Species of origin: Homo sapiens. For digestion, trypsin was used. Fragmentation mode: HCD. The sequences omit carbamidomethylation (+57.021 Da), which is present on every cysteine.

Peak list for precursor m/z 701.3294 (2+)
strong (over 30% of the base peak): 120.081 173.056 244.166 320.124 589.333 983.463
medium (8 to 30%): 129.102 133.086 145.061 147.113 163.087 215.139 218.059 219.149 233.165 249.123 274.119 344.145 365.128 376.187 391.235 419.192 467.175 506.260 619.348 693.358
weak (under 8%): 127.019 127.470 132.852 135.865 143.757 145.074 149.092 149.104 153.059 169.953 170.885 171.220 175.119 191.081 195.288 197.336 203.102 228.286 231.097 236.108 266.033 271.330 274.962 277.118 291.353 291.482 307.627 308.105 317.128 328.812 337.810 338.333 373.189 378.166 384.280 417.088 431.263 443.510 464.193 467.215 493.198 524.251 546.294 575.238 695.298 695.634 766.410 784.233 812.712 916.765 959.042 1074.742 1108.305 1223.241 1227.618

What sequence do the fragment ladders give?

A neutral mass of 1400.644 Da follows from the precursor at m/z 701.3294 with charge 2+.

y series | from C-terminus | start H2O + H+ (19.018):
y1 147.113: +128.095 = K
y2 244.166: +97.053 = P
y3 391.235: +147.069 = F
y4 506.260: +115.025 = D
y5 619.348: +113.088 = L/I
y6 766.410: +147.062 = F
y8 983.463: +217.053 = a gap consistent with C(+57.02) + G
From the last y ion to the intact peptide (MH+): 418.19 = a gap that this step does not resolve

b ions read from the N-terminal end; the starting point is a proton (1.007):
b? 173.056: +172.049 = a gap consistent with D + G
b? 320.124: +147.068 = F
b? 419.192: +99.068 = V

From these steps alone: {172.049}FV{217.053}FLDFPK. Leu and Ile weigh the same, so both are written L.

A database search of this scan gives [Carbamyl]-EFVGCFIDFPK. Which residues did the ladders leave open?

The gap of 172.049 is [Carbamyl]-E, calculated 172.048.
The gap of 217.053 is GC[Carbamidomethyl], calculated 217.052.
Total: 1400.643 Da calculated, 1400.644 Da from the precursor.

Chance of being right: 99%
Marked peaks: 173.056 is b1+; 120.081 is imm(F); 244.166 is y2+; 320.124 is b2+; 983.463 is y8+; 365.128 is internal GCF; 506.260 is y4+; 391.235 is y3+; 376.187 is internal FID; 145.061 is a1+; 419.192 is b3+; 147.113 is y1+; 218.059 is internal GC; 619.348 is y5+; 129.102 is y1-H2O+; 766.410 is y6+; 308.105 is internal CF; 464.193 is internal FVGC; 317.128 is internal VGC